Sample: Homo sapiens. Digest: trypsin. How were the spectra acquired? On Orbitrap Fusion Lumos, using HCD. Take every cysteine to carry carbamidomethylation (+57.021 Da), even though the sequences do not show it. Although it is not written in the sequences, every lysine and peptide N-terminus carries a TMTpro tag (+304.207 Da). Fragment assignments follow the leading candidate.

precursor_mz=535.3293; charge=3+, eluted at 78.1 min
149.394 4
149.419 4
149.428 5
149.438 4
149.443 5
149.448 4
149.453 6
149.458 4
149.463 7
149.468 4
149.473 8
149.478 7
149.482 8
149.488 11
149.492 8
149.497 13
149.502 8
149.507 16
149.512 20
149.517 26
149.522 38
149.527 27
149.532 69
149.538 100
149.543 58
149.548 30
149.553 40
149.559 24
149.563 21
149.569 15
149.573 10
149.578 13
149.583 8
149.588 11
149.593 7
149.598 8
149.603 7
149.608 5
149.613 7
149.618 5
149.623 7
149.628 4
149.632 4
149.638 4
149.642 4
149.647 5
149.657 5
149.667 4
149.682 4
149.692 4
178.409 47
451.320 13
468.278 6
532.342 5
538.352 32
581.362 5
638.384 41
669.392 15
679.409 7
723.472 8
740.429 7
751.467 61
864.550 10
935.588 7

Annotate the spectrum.
y1 +K = 451.320, y2 +S = 538.352, y3 +M = 669.392, y4 +A = 740.429, b1 +Y = 468.278, b2 +L = 581.362, b3 +G = 638.384, b4 +L = 751.467, b5 +L = 864.550, b6 +A = 935.588, a4 = 723.472

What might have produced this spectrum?
YLGLLAMSK, 0.99